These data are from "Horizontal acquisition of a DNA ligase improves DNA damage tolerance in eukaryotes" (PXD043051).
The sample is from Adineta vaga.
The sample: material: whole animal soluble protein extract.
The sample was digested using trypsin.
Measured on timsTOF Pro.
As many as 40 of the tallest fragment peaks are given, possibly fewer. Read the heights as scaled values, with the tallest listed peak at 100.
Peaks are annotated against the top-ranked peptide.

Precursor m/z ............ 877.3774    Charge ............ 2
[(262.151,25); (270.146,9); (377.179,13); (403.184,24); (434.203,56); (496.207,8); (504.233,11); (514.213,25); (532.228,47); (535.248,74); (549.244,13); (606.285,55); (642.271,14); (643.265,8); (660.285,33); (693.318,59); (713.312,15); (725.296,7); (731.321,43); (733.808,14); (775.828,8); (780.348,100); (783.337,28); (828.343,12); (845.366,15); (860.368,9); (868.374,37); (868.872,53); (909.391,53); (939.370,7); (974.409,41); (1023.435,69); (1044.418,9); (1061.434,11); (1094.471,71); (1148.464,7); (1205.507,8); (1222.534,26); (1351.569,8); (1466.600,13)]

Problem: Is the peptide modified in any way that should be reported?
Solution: Yes (deamidation on Q9).

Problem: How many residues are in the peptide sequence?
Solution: Residue count: 17.

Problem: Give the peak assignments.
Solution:
| m/z | ion |
|---|---|
| 262.151 | y2 |
| 377.179 | y3 |
| 434.203 | y4 |
| 535.248 | y5 |
| 606.285 | y6 |
| 693.318 | y7 |
| 780.348 | y8 |
| 909.391 | y9 |
| 1023.435 | y10 |
| 1094.471 | y11 |
| 1222.534 | y12 |
| 1351.569 | y13 |
| 1466.600 | y14 |
| 733.808 | y14²⁺ |
| 783.337 | y15²⁺ |
| 403.184 | b4 |
| 532.228 | b5 |
| 660.285 | b6 |
| 731.321 | b7 |
| 845.366 | b8 |
| 974.409 | b9 |
| 1061.434 | b10 |
| 1148.464 | b11 |
| 1205.507 | y12-NH3 |
| 725.296 | y14-NH3²⁺ |
| 270.146 | b3-H2O |
| 514.213 | b5-H2O |
| 642.271 | b6-H2O |
| 643.265 | b6-NH3 |
| 713.312 | b7-H2O |
| 828.343 | b8-NH3 |
| 1044.418 | b10-NH3 |
| 504.233 | a5 |
| 868.374 | precursor-H2O²⁺ |
| 868.872 | precursor-NH3²⁺ |

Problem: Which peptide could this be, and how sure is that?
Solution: STVDEQANQ(+0.98)SSATGDSR
Probability correct: 99%

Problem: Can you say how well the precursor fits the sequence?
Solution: With a calculated m/z of 877.3772, the error comes to +0.2 ppm.